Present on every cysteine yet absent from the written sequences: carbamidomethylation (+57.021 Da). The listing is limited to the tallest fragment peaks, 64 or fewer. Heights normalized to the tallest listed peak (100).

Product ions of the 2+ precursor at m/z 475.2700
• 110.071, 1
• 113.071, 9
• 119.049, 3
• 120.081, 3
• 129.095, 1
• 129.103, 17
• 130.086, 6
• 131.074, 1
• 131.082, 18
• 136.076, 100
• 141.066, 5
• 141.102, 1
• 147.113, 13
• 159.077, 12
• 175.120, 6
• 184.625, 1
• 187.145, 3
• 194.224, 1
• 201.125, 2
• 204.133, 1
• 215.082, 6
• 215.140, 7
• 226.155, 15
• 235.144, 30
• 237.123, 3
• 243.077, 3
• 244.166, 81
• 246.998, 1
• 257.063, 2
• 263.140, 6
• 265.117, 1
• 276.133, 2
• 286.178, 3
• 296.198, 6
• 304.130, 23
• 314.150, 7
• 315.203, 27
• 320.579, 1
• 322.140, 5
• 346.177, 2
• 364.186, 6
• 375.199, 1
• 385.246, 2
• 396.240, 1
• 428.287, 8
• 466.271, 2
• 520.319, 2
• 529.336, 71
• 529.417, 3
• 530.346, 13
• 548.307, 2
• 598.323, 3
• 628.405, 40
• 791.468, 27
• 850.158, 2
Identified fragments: {"147.11": "y1+", "244.17": "y2+", "315.20": "y3+", "428.29": "y4+", "529.34": "y5+", "628.41": "y6+", "791.47": "y7+", "396.24": "y7++", "159.08": "b2+", "322.14": "b3+", "129.10": "y1-H2O+", "130.09": "y1-NH3+", "226.16": "y2-H2O+", "141.07": "b2-H2O+", "304.13": "b3-H2O+", "131.08": "a2+", "466.27": "precursor-H2O++", "187.15": "internal-TL-CO", "201.13": "internal-VT", "215.14": "internal-TL", "235.14": "internal-YV-CO", "237.12": "internal-TY-CO", "263.14": "internal-YV", "265.12": "internal-TY", "286.18": "internal-TLA", "346.18": "internal-TYV-H2O", "364.19": "internal-TYV", "385.25": "internal-VTLA", "136.08": "immonium Y"}
ID: GTYVTLAPK
Confidence in the match: almost certain, 99%
Modifications: none
Monoisotopic mass: 948.5280 Da
Error: -2.7 ppm
Matched intensity: 87%
Source protein: Regulator of G-protein signaling 3 (RGS3, P49796)
Taxon: Homo sapiens
Order taken from the database: G1-T2

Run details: The origin of the sample is Homo sapiens. Tandem mass spectra were obtained by HCD.